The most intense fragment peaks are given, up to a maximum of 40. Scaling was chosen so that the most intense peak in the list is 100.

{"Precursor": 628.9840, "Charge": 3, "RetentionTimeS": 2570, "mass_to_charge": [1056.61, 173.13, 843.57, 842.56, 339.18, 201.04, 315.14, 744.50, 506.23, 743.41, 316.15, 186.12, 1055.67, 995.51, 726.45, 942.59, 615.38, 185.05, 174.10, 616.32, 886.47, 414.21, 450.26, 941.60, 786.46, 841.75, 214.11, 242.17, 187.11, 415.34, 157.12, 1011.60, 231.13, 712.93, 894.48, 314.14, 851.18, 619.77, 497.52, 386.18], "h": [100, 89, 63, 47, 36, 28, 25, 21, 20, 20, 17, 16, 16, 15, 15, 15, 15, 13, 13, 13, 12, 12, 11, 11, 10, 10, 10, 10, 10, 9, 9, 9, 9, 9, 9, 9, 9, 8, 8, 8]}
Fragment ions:
y2 +SK[Label:13C(6)15N(2)] 242.17
y7 894.48
y8 +T 995.51
y12^2+ 712.93
y13^2+ +F 786.46
y14^2+ +E 851.18
y15^2+ +A 886.47
b2 +IA 185.05
b3 +E 314.14
a2 157.12
Proposed sequence: IAEFTTNLTEEEEK[Label:13C(6)15N(2)]SK[Label:13C(6)15N(2)]
How sure: probable, 90%
Formula: C68[13C]12H129N15[15N]4O32 | Monoisotopic mass: 1883.9335 Da | Precursor mass error: -1.8 ppm | Protein: Myosin-9 (MYH9, P35579) | Location: 1001-1016 | Stretches of unproven order: T5-L8, E10-K14, S15-K16

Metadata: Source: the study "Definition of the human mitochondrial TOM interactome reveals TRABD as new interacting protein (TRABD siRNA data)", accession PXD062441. Taxonomy: Homo sapiens. The sample: strain: HEK293 Flp-In T-REx; material: whole cell lysate; medium: SILAC DMEM high glucose with 10% dialyzed FBS; time: 72 h after siRNA transfection; silac mix: TRABD siRNA versus non-targeting siRNA. For digestion, trypsin was used. Which instrument and fragmentation? Orbitrap Ascend and HCD. Fragment masses are of low resolution, good to about 0.5 m/z.